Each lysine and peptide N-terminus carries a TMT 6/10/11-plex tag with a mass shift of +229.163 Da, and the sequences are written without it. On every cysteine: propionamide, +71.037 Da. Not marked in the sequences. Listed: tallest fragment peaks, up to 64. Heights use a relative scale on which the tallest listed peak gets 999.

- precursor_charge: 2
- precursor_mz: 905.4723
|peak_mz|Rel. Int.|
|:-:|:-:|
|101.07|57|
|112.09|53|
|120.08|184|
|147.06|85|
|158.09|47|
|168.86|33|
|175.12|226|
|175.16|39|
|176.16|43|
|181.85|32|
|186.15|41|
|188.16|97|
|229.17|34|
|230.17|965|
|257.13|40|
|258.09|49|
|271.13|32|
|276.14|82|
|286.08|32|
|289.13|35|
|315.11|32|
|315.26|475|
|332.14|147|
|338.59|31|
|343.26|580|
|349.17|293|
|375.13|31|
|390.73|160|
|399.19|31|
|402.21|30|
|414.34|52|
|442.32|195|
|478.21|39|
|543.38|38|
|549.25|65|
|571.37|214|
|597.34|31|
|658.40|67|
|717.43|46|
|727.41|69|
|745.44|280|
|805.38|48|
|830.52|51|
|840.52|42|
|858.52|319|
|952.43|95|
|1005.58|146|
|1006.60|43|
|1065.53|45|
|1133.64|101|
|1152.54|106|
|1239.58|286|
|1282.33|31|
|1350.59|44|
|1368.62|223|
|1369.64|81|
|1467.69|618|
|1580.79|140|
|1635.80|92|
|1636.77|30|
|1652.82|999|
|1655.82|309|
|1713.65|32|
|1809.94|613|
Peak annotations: intact tag 230.17, y12 1467.69, p 1809.94, b1 343.26, a1 315.26, b6 858.52, y2 349.17, y10 1239.58, b5 745.44, y1 175.12, y11 1368.62, b3 571.37, b2 442.32, Imm-F 120.08, y2-NH3 332.14, b7 1005.58, y9 1152.54, b8 1133.64, y7 952.43, internal-FQ 276.14, b5-H2O 727.41, b4 658.40, y4 549.25, Imm-Q 101.07, Imm-R-NH3 112.09, a6 830.52, y1-NH3 158.09, a5 717.43, y8 1065.53, b6-H2O 840.52, internal-QQ 257.13, y3 478.21
Best candidate: IVESSLFQQAECR
How sure: near certain, 99%
PTMs: only the fixed ones | Cleavages seen: 12 of 12 | From protein: Dedicator of cytokinesis protein 5 (Dock5, B2RY04) | Species: Mus musculus | Precursor neutral mass: 1808.930 Da | Residues the ladder does not order: none

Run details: Origin (species): Mus musculus. Sample details: material: brain myelin; mixed conditions: wild type and FA2H knockout at 6, 13 and 17 months. Proteins were digested with trypsin. Measured on LTQ Orbitrap Velos. Peaks come from MaxQuant's processed lists, in which most multiply charged fragments are given as 1+.